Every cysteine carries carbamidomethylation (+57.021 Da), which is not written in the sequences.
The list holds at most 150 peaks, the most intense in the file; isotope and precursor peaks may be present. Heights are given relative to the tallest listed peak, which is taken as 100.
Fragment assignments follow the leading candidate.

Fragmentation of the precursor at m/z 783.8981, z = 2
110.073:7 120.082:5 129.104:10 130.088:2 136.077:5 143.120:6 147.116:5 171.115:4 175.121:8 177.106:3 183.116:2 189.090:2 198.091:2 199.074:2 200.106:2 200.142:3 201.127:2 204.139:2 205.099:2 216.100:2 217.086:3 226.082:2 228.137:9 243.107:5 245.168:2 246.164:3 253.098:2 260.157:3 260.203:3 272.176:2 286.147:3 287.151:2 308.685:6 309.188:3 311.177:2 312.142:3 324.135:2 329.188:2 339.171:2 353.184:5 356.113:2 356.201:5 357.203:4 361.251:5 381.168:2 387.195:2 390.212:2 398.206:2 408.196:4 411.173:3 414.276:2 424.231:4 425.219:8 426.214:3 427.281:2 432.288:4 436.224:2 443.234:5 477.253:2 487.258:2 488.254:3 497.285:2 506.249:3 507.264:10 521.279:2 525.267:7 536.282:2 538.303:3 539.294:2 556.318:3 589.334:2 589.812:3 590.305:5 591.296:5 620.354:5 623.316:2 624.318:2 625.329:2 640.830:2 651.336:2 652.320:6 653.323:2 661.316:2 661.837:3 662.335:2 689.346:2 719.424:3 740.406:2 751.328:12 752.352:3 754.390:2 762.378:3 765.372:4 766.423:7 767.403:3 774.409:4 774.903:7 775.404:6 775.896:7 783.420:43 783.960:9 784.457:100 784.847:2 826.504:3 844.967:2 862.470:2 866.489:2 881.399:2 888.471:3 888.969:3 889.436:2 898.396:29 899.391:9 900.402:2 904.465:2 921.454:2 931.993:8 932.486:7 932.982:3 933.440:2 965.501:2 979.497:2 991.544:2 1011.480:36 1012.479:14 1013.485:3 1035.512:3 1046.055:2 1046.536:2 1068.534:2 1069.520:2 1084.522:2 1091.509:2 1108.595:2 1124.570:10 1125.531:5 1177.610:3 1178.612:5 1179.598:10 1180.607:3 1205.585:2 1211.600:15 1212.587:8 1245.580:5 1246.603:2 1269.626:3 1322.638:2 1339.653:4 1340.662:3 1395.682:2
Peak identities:
y1: 175.12
y3: 390.21
y4: 477.25
y5: 591.30
y6: 751.33
y7: 898.40
y8: 1011.48
y8^2: 506.25
y9: 1124.57
y10: 1211.60
y11: 1339.65
b2: 228.14
b3: 356.20
b4: 443.23
b5: 556.32
y11-NH3: 1322.64
b3-NH3: 339.17
b4-H2O: 425.22
b5-H2O: 538.30
b5-NH3: 539.29
b11-H2O: 1246.60
a2: 200.14
precursor-H2O^2: 774.90
int(QSI-H2O): 311.18
int(QSI): 329.19
F immonium: 120.08
precursor-H2O^2 M+1: 775.40
y8 M+1: 1012.48
y8 M+2: 1013.49
y11 M+1: 1340.66
Interpretation: INQSIIFCNSSQR, very strong
Formula: C65H107N21O22S | Monoisotopic mass: 1565.7620 Da | Matched intensity: 28% | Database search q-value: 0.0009 | Protein: Probable ATP-dependent RNA helicase DDX6 (DDX6, P26196) | Protein positions: 334-346 | Order taken from the database: I1-N2, S11-Q12

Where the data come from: Species sampled: Homo sapiens. Experimental condition: strain: HK-2; material: cells. Proteins were cut into peptides with trypsin. Data were collected with HCD fragmentation on Q Exactive.